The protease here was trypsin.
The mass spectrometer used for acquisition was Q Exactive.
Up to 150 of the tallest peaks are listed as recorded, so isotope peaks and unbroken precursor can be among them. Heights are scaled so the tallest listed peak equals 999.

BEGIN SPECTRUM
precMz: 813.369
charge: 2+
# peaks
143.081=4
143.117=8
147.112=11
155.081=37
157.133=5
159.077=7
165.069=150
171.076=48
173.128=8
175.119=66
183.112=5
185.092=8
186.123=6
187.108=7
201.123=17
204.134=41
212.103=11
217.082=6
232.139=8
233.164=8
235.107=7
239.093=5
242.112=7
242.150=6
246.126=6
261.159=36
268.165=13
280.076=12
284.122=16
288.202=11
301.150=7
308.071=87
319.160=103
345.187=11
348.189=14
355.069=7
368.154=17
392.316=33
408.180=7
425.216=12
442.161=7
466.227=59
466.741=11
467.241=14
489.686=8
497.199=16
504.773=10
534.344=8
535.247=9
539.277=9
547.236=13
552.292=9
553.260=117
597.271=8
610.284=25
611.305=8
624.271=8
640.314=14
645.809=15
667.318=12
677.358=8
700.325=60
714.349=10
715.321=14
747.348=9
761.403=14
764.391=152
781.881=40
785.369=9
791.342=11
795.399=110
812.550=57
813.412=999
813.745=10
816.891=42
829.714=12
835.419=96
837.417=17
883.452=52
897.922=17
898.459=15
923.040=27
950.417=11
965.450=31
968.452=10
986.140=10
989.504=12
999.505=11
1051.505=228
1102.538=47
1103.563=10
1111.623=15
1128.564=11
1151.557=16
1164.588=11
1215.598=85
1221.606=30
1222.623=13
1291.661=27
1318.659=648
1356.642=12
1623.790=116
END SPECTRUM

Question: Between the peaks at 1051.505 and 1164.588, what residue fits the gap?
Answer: Gap of 113.083 observed, consistent with residue mass 113.084 for leucine or isoleucine (L/I).

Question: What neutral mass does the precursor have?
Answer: Result 1624.723 Da; calc: (m/z − 1.00728) × 2.

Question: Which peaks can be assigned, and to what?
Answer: 175.12 [y1+ +R], 425.22 [y3+ +YS], 764.39 [y6+ +PEL], 835.42 [y7+ +A], 1051.51 [y9+ +SE], 1164.59 [y10+ +L], 1221.61 [y11+ +G], 611.31 [y11++], 1318.66 [y12+ +P], 308.07 [b2+ +M[Oxidation]C[Carbamidomethyl]], 408.18 [y3-NH3+], 280.08 [a2+], 155.08 [PG internal], 173.13 [LS-CO internal], 183.11 [LS-H2O internal], 201.12 [LS internal], 217.08 [SE internal], 268.17 [PGL internal]

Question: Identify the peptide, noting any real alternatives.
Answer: M[Oxidation]C[Carbamidomethyl]PGLSEAPELYSR [firm]

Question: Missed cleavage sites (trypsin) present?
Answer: Missed cleavages: none.